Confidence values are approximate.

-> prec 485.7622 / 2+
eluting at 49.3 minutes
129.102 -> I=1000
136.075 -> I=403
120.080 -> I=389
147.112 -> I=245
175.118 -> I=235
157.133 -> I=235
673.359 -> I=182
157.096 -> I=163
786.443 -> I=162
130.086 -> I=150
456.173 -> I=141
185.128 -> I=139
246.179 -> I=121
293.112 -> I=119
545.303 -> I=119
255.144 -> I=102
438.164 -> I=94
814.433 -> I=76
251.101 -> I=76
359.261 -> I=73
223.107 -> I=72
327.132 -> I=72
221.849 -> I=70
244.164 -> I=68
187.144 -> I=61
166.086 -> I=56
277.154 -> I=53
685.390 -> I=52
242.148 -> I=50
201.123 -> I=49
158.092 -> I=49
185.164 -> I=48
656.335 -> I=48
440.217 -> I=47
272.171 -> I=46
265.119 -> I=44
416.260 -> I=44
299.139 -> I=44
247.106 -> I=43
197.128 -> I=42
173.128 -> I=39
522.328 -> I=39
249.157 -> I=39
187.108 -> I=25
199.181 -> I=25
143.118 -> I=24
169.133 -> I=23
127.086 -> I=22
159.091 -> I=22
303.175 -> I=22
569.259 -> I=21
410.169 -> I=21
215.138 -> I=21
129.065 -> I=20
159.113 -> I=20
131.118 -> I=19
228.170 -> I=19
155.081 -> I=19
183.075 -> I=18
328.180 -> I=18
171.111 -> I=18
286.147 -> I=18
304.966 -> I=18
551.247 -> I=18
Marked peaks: 147.112 y1 | 246.179 y2 | 359.261 y3 | 522.328 y4 | 685.390 y5 | 814.433 y6 | 157.096 b2 | 130.086 y1-NH3 | 228.170 y2-H2O | 129.102 a2 | 438.164 internal EYY-H2O | 440.217 internal YYL | 456.173 internal EYY | 569.259 internal EYYL | 136.075 Imm-Y
Proposed sequence: GVEYYLVK
Posterior probability: 99%
PTMs: none | Molecular formula: C47H71N9O13 | Calculated mass: 969.5171 Da | Error: -7.5 ppm | Explained intensity: 45% | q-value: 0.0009 | Protein match: Histone-lysine N-methyltransferase SUV39H2 (Suv39h2, Q9EQQ0) | Protein positions: 131-138 | Protein's organism: Mus musculus | Order not fixed by the main ion series: G1-V2
Looks chimeric with: ALLQELQR/2 at m/z 485.78, with 175.118 y1 | 185.128 b2 | 303.175 y2 | 416.260 y3 | 545.303 y4 | 673.359 y5 | 786.443 y6

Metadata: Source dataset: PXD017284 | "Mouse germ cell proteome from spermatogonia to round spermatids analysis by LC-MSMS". The sample is from Mus musculus. Proteolytic enzyme: trypsin. The peptide ions were fragmented by HCD; the mass spectrometer was Q Exactive HF.